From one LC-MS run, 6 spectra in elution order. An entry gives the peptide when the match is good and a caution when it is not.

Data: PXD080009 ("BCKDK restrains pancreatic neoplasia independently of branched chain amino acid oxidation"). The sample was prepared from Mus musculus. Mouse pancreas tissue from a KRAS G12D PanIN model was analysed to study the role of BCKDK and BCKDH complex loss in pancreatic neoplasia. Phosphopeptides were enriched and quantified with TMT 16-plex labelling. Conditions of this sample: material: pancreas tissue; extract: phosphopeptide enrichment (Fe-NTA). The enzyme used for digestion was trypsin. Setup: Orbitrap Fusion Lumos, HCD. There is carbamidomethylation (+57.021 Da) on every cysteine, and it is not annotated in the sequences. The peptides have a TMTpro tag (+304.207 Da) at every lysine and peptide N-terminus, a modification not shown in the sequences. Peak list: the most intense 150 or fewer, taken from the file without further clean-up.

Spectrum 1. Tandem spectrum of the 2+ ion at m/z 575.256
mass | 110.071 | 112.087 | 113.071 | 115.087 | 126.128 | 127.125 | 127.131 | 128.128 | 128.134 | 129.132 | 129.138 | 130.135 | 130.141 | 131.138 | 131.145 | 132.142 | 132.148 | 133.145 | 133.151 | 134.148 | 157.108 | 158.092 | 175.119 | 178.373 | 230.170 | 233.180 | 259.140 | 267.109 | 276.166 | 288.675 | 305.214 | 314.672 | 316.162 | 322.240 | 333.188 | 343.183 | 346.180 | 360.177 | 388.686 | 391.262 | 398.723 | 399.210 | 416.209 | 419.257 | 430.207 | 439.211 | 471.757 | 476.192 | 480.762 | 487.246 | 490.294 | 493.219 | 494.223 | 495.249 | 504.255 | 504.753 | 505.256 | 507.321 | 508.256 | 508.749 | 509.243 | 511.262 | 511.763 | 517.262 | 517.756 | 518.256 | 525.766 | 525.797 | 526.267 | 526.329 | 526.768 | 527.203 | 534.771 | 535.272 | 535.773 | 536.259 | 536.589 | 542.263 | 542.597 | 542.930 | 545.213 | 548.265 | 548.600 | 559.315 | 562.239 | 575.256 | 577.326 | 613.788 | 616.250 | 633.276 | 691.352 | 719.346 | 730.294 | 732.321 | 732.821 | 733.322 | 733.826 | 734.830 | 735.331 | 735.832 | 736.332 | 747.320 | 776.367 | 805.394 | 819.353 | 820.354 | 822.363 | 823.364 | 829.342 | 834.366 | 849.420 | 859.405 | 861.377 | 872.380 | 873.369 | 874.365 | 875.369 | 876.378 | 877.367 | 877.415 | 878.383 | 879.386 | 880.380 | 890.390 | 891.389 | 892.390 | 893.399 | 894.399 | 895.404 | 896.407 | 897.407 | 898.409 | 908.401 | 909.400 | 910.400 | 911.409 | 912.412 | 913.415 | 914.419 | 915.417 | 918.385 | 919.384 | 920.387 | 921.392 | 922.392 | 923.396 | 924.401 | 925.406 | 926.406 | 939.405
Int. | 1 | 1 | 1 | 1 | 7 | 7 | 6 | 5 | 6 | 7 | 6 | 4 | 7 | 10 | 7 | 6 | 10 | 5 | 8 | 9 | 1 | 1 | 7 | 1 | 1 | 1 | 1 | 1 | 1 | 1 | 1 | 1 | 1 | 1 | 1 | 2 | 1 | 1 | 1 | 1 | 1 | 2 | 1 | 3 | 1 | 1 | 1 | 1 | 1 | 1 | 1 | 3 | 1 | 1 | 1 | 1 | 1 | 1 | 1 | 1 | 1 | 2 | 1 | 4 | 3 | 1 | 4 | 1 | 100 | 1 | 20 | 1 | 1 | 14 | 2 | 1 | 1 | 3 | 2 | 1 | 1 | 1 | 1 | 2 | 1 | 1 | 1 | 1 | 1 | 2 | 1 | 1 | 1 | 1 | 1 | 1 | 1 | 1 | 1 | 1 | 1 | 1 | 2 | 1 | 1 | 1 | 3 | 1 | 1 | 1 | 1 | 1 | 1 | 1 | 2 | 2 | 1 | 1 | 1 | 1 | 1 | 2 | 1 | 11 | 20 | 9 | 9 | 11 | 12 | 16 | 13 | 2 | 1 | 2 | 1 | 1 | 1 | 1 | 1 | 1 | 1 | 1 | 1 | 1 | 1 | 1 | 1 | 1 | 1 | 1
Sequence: NAS[Phospho]CGTR
Reliability: high, 95%
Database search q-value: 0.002
Protein match: Protein transport protein Sec61 subunit beta (Sec61b, Q9CQS8)
Position in protein: 36-42
Organism: Mus musculus
Assignments: 112.09 imm R-NH3, 126.13 reporter, 127.13 reporter, 127.13 reporter, 128.13 reporter, 128.13 reporter, 129.13 reporter, 129.14 reporter, 130.14 reporter, 130.14 reporter, 131.14 reporter, 131.15 reporter, 132.14 reporter, 132.15 reporter, 133.15 reporter, 133.15 reporter, 134.15 reporter, 157.11 y1-H2O, 158.09 y1-NH3, 175.12 y1, 259.14 y2-NH3, 276.17 y2, 305.21 cleaved tag, 316.16 y3-NH3, 333.19 y3, 391.26 a1, 419.26 b1, 476.19 y4-NH3, 490.29 b2, 493.22 y4, 494.22 y4 isotope, 526.27 precursor-H3PO4++, 526.77 precursor-H3PO4++ isotope, 559.32 b3-H3PO4, 562.24 y5-H3PO4, 575.26 precursor++, 633.28 y6-H3PO4, 719.35 b4-H3PO4, 776.37 b5-H3PO4, 877.42 b6-H3PO4

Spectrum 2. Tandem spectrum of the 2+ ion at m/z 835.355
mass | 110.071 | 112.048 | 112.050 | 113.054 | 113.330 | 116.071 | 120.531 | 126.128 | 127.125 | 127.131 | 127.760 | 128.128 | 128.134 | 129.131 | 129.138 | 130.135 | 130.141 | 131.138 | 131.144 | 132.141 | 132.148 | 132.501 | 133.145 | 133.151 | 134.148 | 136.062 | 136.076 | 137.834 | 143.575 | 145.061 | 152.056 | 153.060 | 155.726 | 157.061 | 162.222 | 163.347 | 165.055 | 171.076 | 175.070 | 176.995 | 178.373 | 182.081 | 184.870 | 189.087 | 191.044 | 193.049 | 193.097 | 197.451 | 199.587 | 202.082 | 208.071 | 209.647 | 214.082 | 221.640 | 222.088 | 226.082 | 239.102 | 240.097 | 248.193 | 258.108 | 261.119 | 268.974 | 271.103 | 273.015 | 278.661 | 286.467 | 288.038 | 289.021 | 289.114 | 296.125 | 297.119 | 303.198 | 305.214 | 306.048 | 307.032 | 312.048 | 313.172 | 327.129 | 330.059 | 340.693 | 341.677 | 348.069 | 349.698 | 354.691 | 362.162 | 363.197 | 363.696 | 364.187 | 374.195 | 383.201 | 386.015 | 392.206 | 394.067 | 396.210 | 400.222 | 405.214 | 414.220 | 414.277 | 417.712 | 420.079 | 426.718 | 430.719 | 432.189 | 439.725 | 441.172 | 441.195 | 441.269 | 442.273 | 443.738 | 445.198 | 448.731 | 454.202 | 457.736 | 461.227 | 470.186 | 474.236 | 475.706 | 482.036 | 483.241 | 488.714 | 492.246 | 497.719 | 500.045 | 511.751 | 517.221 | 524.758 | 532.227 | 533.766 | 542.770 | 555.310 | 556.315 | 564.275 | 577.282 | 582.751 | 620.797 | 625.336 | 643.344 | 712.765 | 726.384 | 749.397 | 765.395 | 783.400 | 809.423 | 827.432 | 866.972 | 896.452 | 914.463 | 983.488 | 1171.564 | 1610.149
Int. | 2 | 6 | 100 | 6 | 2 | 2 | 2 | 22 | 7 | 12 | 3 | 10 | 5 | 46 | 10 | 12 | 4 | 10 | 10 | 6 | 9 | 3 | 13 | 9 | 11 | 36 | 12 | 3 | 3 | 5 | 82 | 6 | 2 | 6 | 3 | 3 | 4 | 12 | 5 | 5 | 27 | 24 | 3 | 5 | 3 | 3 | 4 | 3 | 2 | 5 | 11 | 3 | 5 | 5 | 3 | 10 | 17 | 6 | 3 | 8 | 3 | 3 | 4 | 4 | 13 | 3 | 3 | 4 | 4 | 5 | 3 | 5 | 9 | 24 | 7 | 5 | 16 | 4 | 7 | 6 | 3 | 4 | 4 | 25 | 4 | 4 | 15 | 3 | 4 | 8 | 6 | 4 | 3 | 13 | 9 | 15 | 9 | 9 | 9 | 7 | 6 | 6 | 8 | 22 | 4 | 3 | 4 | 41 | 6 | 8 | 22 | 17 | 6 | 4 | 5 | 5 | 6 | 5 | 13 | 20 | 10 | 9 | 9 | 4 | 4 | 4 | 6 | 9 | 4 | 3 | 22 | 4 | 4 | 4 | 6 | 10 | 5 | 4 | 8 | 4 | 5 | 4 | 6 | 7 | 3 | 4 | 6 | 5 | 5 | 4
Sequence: HNS[Phospho]TTSSTSSGGY
Reliability: moderate, 80%
Not ruled out: HNST[Phospho]TSSTSSGGY, very low, 15%
Assignments under the best match: 110.07 imm H, 126.13 reporter, 127.13 reporter, 127.13 reporter, 128.13 reporter, 128.13 reporter, 129.13 reporter, 129.14 reporter, 130.14 reporter, 130.14 reporter, 131.14 reporter, 131.14 reporter, 132.14 reporter, 132.15 reporter, 133.15 reporter, 133.15 reporter, 134.15 reporter, 136.08 imm Y, 182.08 y1, 239.10 y2, 296.13 y3, 305.21 cleaved tag, 414.28 a1, 442.27 b1, 457.74 b6-H3PO4++, 470.19 y5, 497.72 b6-H2O++, 556.32 b2, 625.34 b3-H3PO4, 726.38 b4-H3PO4, 827.43 b5-H3PO4, 914.46 b6-H3PO4

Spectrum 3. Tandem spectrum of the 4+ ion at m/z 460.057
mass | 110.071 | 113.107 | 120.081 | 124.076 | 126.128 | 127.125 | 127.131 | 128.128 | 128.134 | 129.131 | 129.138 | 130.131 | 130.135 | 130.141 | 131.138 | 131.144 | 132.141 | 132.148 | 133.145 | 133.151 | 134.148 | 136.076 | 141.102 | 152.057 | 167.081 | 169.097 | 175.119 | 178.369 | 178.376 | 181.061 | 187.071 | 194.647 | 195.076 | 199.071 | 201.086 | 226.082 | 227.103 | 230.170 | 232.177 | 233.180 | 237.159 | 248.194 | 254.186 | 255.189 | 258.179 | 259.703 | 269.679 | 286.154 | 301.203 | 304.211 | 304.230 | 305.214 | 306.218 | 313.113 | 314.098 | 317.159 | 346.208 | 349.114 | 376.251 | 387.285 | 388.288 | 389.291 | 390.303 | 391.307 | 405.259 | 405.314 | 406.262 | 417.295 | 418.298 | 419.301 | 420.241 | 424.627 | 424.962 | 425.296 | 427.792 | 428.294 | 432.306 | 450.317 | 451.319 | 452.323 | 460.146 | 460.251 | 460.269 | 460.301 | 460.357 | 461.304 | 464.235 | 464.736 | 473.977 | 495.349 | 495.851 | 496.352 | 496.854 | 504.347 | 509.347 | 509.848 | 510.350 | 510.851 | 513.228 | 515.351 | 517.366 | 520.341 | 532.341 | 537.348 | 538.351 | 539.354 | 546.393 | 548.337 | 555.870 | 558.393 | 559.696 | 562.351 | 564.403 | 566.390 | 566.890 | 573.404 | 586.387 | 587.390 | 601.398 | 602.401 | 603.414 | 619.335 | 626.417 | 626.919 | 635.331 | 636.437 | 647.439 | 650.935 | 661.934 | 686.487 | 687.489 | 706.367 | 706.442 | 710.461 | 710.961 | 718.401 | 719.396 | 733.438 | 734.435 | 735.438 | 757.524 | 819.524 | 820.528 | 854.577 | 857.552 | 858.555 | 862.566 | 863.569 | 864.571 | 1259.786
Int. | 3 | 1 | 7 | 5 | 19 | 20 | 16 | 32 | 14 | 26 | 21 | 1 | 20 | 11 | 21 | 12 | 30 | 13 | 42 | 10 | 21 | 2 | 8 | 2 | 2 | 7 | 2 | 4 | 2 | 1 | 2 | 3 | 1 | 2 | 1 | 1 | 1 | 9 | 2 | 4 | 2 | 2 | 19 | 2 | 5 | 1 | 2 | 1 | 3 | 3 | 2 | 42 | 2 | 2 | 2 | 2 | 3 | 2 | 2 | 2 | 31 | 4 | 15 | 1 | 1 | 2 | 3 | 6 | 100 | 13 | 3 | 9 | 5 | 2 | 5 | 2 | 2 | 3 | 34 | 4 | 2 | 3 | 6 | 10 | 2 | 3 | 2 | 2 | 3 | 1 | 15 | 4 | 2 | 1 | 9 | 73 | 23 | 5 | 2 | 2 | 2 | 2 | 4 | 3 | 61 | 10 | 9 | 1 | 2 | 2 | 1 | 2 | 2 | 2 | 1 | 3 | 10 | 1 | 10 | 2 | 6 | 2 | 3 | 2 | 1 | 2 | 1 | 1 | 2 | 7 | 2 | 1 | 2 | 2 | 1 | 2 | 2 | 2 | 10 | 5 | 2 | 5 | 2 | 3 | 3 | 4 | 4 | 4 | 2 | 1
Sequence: LPAKLS[Dehydrated]VSK
Reliability: moderate, 80%
Not ruled out: something else, very low, 20%
Assignments: 126.13 reporter, 127.13 reporter, 127.13 reporter, 128.13 reporter, 128.13 reporter, 129.13 reporter, 129.14 reporter, 130.13 reporter, 130.14 reporter, 130.14 reporter, 131.14 reporter, 131.14 reporter, 132.14 reporter, 132.15 reporter, 133.15 reporter, 133.15 reporter, 134.15 reporter, 141.10 internal-PA-CO, 169.10 internal-PA, 269.68 y2++, 305.21 cleaved tag, 306.22 cleaved tag isotope, 390.30 a1, 391.31 a1 isotope, 418.30 b1, 419.30 b1 isotope, 451.32 y1, 452.32 y1 isotope, 473.98 y8+++, 504.35 internal-AK, 509.85 b4++, 510.35 b4++ isotope, 510.85 b4++ 2nd isotope, 515.35 b2, 520.34 y2-H2O, 538.35 y2, 539.35 y2 isotope, 546.39 internal-KL, 558.39 a3, 566.39 b5++, 566.89 b5++ isotope, 586.39 b3, 587.39 b3 isotope, 601.40 internal-PAK, 602.40 internal-PAK isotope, 626.42 y6++, 626.92 y6++ isotope, 661.93 y7++, 706.44 y4, 710.46 y8++, 710.96 y8++ isotope, 819.52 y5, 820.53 y5 isotope

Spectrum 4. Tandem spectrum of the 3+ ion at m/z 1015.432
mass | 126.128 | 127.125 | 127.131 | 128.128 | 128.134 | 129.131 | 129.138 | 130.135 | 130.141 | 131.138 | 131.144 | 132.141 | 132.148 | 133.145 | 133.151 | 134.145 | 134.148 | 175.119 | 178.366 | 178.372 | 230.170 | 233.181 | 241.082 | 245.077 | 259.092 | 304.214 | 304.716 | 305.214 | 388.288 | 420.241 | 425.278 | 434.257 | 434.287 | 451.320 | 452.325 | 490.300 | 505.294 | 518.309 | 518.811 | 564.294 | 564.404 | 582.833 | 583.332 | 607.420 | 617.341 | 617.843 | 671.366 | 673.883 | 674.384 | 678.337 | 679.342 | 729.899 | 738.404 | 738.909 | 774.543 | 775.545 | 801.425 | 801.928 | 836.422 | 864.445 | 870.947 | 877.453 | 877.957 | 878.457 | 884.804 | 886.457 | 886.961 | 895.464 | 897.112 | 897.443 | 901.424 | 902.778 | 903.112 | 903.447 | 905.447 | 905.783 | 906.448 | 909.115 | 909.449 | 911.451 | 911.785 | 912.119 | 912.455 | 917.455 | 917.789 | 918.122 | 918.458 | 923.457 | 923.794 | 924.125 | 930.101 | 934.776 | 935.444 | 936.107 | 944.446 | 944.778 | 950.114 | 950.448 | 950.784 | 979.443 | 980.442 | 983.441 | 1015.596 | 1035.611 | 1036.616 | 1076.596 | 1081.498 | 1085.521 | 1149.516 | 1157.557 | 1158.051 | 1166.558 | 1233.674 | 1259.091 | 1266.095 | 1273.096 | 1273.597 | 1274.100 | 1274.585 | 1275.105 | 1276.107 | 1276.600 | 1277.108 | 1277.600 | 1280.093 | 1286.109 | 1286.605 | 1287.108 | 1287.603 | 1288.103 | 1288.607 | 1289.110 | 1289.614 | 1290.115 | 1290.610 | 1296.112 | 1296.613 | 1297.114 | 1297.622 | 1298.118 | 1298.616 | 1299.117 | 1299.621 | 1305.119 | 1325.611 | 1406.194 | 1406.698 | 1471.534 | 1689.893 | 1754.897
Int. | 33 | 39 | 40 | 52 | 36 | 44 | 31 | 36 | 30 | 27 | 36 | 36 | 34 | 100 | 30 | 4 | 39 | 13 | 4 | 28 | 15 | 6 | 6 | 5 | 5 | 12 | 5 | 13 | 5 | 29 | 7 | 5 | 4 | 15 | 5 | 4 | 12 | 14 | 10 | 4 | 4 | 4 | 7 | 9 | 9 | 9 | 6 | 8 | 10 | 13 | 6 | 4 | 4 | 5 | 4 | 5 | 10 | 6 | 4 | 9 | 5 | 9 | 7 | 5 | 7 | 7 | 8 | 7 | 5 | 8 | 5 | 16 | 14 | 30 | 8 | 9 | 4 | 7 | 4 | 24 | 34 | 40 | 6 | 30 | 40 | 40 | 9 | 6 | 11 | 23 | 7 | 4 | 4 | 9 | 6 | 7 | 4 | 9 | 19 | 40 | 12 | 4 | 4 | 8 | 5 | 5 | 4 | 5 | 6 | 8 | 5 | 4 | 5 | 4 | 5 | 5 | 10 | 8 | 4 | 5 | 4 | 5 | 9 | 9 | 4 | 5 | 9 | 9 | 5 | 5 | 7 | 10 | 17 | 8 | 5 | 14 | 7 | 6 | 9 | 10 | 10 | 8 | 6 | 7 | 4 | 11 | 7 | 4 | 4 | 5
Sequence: DSGNWDTS[Phospho]GS[Phospho]ELS[Phospho]EGELEKR
Reliability: moderate, 65%
Not ruled out: DSGNWDT[Phospho]SGS[Phospho]ELS[Phospho]EGELEKR, very low, 25%; DSGNWDT[Phospho]S[Phospho]GSELS[Phospho]EGELEKR, very low, 5%
Protein match: Pre-mRNA-processing factor 40 homolog A (Prpf40a, Q9R1C7)
Position in protein: 922-941
Organism: Mus musculus
Assignments under the best match: 126.13 reporter, 127.13 reporter, 127.13 reporter, 128.13 reporter, 128.13 reporter, 129.13 reporter, 129.14 reporter, 130.14 reporter, 130.14 reporter, 131.14 reporter, 131.14 reporter, 132.14 reporter, 132.15 reporter, 133.15 reporter, 133.15 reporter, 134.15 reporter, 134.15 reporter, 175.12 y1, 304.21 y2++, 304.72 y2++ isotope, 305.21 cleaved tag, 420.24 b1, 425.28 y4++, 518.31 y6++, 518.81 y6++ isotope, 564.29 b3, 582.83 y7++, 607.42 y2, 617.34 y8-H3PO4++, 617.84 y8-H3PO4++ isotope, 673.88 y9-H3PO4++, 674.38 y9-H3PO4++ isotope, 678.34 b4, 679.34 b4 isotope, 738.40 y10-H3PO4++, 738.91 y10-H3PO4++ isotope, 979.44 b6, 980.44 b6 isotope, 1035.61 y6, 1036.62 y6 isotope, 1149.52 b8-H3PO4, 1233.67 y8-H3PO4

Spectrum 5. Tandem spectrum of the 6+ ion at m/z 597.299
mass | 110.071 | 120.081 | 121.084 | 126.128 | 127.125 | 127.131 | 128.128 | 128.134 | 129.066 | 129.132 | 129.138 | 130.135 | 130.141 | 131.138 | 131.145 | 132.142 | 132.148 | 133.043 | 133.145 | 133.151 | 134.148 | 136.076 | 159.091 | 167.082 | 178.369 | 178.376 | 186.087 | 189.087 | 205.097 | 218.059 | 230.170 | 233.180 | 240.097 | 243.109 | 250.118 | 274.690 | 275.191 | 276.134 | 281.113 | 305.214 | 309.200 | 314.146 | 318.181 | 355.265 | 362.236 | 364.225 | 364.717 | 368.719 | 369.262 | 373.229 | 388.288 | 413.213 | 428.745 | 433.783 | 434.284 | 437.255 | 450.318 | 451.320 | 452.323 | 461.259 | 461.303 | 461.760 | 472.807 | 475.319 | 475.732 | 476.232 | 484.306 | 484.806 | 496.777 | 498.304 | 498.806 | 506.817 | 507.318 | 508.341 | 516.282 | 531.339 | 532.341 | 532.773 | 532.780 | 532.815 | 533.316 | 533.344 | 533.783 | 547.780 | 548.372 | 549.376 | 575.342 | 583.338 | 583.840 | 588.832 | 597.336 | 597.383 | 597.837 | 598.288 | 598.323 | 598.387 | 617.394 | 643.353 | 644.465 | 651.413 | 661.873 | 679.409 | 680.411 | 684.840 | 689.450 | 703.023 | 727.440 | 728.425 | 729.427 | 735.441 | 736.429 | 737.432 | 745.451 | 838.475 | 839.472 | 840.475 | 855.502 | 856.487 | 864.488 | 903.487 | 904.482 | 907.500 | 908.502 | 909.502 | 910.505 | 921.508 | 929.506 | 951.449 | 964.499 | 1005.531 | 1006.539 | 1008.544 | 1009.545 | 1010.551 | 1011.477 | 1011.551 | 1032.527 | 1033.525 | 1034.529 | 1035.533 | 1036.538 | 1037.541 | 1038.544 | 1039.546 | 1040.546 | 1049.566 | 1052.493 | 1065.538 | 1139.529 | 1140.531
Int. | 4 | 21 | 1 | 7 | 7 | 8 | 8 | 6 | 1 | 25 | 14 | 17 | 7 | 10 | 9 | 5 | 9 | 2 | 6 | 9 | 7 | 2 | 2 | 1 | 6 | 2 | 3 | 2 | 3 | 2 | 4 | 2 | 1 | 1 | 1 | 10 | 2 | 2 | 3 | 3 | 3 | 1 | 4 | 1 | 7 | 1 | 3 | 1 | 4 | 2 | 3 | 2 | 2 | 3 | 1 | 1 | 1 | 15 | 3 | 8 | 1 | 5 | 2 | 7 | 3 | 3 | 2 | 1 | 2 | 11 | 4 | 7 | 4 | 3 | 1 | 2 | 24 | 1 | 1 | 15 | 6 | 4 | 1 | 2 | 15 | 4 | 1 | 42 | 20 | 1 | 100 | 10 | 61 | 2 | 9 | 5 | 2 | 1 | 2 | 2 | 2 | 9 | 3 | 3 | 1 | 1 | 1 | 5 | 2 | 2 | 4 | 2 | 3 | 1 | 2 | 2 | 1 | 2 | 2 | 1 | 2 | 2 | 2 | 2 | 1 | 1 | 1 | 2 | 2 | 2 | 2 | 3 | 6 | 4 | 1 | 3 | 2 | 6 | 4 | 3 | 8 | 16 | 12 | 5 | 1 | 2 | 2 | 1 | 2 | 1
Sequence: GIGFGQGAGCLSTDTGEHLGLQFQQS[Phospho]PK
Reliability: very high, 99%
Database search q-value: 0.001
Protein match: Cysteine and glycine-rich protein 3 (Csrp3, P50462)
Position in protein: 70-97
Organism: Mus musculus
Assignments: 110.07 imm H, 120.08 imm F, 121.08 imm F isotope, 126.13 reporter, 127.13 reporter, 127.13 reporter, 128.13 reporter, 128.13 reporter, 129.13 reporter, 129.14 reporter, 130.14 reporter, 130.14 reporter, 131.14 reporter, 131.15 reporter, 132.14 reporter, 132.15 reporter, 133.04 imm C(cam), 133.15 reporter, 133.15 reporter, 134.15 reporter, 186.09 internal-GAG, 243.11 internal-GQG, 274.69 y2++, 275.19 y2++ isotope, 305.21 cleaved tag, 309.20 y3-H3PO4++, 314.15 internal-GQGA, 318.18 internal-IGF, 362.24 b1, 373.23 y4-H3PO4++, 413.21 y4-H2O++, 437.26 y5-H3PO4++, 451.32 y1, 452.32 y1 isotope, 475.32 b2, 532.34 b3, 548.37 y2, 549.38 y2 isotope, 617.39 y3-H3PO4, 651.41 a4, 679.41 b4, 680.41 b4 isotope, 736.43 b5, 737.43 b5 isotope, 745.45 y4-H3PO4, 864.49 b6, 904.48 b7-NH3, 921.51 b7, 1036.54 y16-H3PO4++, 1049.57 b9

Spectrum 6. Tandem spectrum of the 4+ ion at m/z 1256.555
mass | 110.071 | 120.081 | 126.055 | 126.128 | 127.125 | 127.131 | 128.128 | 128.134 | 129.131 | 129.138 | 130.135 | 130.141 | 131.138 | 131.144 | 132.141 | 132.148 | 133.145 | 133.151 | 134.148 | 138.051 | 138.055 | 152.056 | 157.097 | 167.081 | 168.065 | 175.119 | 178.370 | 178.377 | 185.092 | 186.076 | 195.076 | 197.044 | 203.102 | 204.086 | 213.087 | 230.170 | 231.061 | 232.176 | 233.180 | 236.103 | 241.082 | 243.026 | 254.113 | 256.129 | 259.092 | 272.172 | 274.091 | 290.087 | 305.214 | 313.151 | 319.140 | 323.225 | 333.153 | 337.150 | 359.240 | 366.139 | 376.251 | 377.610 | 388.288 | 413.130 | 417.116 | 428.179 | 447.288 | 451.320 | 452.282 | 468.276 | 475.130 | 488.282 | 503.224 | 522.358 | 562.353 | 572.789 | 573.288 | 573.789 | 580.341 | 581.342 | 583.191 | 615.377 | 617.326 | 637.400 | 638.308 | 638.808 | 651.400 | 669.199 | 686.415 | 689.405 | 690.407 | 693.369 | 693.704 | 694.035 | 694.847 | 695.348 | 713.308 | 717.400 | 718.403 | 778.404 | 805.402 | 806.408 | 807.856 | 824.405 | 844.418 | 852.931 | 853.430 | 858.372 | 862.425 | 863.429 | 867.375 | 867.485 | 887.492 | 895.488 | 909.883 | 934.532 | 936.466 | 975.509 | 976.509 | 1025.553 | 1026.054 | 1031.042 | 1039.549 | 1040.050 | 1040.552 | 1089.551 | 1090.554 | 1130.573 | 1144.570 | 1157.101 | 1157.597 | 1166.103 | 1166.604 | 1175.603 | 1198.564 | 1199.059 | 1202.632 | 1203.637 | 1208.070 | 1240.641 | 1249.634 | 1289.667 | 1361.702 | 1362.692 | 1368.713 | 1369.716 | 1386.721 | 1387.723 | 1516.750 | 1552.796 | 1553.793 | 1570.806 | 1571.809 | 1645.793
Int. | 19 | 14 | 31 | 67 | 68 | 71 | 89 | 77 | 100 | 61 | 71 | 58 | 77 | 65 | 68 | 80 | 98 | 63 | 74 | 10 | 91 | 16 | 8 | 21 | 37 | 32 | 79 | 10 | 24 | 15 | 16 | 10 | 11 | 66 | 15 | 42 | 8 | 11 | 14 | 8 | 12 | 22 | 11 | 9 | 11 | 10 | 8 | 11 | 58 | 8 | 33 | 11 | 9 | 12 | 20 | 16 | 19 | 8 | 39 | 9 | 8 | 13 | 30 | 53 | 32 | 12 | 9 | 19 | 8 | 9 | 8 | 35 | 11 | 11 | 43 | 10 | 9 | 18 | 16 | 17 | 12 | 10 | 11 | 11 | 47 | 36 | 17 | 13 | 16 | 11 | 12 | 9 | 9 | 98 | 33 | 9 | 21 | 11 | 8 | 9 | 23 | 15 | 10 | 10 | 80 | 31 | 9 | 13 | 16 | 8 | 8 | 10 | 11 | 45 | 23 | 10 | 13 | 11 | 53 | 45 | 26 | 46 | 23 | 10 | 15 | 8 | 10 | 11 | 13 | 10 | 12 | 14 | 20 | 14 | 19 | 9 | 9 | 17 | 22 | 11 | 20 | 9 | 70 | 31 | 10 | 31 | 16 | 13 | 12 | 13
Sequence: FQHPNTDMLQEKPSS[Phospho]PS[Phospho]PMPS[Phospho]STPS[Phospho]PSLNLGSTEEAIR
Reliability: very low, 30%
Not ruled out: FQHPNTDMLQEKPSS[Phospho]PS[Phospho]PMPS[Phospho]ST[Phospho]PSPSLNLGSTEEAIR, very low, 20%; FQHPNTDMLQEKPSS[Phospho]PS[Phospho]PMPS[Phospho]S[Phospho]TPSPSLNLGSTEEAIR, very low, 10%; FQHPNTDMLQEKPS[Phospho]S[Phospho]PS[Phospho]PMPSSTPS[Phospho]PSLNLGSTEEAIR, very low, 10%; something else, very low, 30%
Assignments under the best match: 110.07 imm H, 120.08 imm F, 126.13 reporter, 127.13 reporter, 127.13 reporter, 128.13 reporter, 128.13 reporter, 129.13 reporter, 129.14 reporter, 130.14 reporter, 130.14 reporter, 131.14 reporter, 131.14 reporter, 132.14 reporter, 132.15 reporter, 133.15 reporter, 133.15 reporter, 134.15 reporter, 157.10 internal-PS-CO, 167.08 internal-PS-H2O, 175.12 y1, 185.09 internal-PS, 241.08 internal-EE-H2O, 259.09 internal-EE, 305.21 cleaved tag, 313.15 internal-PNT, 359.24 y3, 428.18 internal-PNTD, 452.28 b1, 488.28 y4, 562.35 internal-EK, 572.79 b7++, 573.29 b7++ isotope, 573.79 b7++ 2nd isotope, 580.34 b2, 581.34 b2 isotope, 617.33 y5, 638.31 b8++, 638.81 b8++ isotope, 689.41 a3, 690.41 internal-QEK, 693.37 b12+++, 693.70 b12+++ isotope, 694.04 b12+++ 2nd isotope, 694.85 b9++, 695.35 b9++ isotope, 717.40 b3, 718.40 b3 isotope, 805.40 y7, 806.41 y7 isotope, 844.42 y8-H2O, 862.43 y8, 863.43 y8 isotope, 975.51 y9, 976.51 y9 isotope, 1031.04 b12-NH3++, 1039.55 b12++, 1040.05 b12++ isotope, 1040.55 b12++ 2nd isotope, 1089.55 y10, 1090.55 y10 isotope, 1144.57 b7, 1166.10 b15-H3PO4++, 1166.60 b15-H3PO4++ isotope, 1202.63 y11, 1203.64 y11 isotope, 1289.67 y12, 1368.71 y13-H2O, 1369.72 y13-H2O isotope, 1386.72 y13, 1387.72 y13 isotope, 1516.75 b10, 1552.80 y15-H3PO4, 1553.79 y15-H3PO4 isotope, 1645.79 b11